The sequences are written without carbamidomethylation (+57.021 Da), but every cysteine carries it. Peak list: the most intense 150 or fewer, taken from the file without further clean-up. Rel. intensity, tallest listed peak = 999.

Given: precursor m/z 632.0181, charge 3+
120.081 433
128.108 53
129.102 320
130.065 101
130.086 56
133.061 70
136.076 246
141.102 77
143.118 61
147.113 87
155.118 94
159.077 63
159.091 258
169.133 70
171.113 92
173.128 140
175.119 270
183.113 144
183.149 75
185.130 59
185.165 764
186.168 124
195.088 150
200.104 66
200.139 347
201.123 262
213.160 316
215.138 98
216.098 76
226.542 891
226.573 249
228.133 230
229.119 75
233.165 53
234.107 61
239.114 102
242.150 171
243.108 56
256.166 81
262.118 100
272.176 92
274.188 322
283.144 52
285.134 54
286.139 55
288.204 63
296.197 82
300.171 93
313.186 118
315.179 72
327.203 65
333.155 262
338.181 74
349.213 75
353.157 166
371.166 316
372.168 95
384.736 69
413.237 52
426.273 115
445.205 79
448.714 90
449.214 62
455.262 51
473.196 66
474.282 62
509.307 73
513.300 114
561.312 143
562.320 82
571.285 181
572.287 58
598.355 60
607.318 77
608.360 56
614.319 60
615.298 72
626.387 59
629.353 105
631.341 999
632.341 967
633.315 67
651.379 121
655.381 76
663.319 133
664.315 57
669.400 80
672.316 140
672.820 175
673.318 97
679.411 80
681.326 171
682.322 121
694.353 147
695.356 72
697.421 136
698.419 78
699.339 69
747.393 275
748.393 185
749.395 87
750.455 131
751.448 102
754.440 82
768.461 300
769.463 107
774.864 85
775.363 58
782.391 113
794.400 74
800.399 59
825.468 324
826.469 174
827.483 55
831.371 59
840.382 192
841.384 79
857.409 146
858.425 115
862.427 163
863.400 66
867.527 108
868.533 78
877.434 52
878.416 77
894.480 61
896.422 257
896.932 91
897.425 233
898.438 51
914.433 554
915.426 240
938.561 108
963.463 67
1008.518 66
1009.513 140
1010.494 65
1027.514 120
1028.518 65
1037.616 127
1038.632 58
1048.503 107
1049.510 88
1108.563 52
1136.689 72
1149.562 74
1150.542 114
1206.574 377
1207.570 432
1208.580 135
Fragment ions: 133.061 (y1 +N); 234.107 (y2 +T); 371.166 (y3 +H); 571.285 (y5 +SL); 699.339 (y6 +Q); 800.399 (y7 +T); 857.409 (y8 +G); 914.433 (y9 +G); 1027.514 (y10 +L); 201.123 (b2 +VT); 513.300 (b5 +IQA); 626.387 (b6 +L); 697.421 (b7 +A); 768.461 (b8 +A); 867.527 (b9 +V); 216.098 (y2-H2O); 353.157 (y3-H2O); 681.326 (y6-H2O); 840.382 (y8-NH3); 896.422 (y9-H2O); 448.714 (y9-H2O²⁺); 1009.513 (y10-H2O); 1010.494 (y10-NH3); 1108.563 (y11-H2O); 183.113 (b2-H2O); 296.197 (b3-H2O); 679.411 (b7-H2O); 750.455 (b8-H2O); 173.128 (a2); 228.133 (int(LGG)); 242.150 (int(AAV)); 256.166 (int(ALA)); 313.186 (int(IQA)); 327.203 (int(ALAA)); 338.181 (int(SLH)); 426.273 (int(IQAL)); 372.168 (y3 13C); 449.214 (y9-H2O²⁺ 13C); 572.287 (y5 13C); 698.419 (b7 13C); 769.463 (b8 13C); 841.384 (y8-NH3 13C); 868.533 (b9 13C); 897.425 (y9-H2O 13C); 1028.518 (y10 13C)
Peptide: VTIQALAAVLGGTQSLHTN [firm, 99%]
Modified residues: none
Mass error: +0.3 ppm
Cleavages seen: 14 of 18
Source protein: methylmalonyl-CoA mutase (Ferpe_2025, H9UEX9)
Organism: Fervidobacterium pennivorans
Cleavage: one end was not made by the enzyme
Residues the ladder does not order: V1-T2, I3-A5, S15-L16

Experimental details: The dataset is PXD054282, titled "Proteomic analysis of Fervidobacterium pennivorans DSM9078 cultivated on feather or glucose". Material from Fervidobacterium pennivorans DSM 9078 was analysed. enzyme=trypsin. Instrument for these spectra: Orbitrap Exploris 480.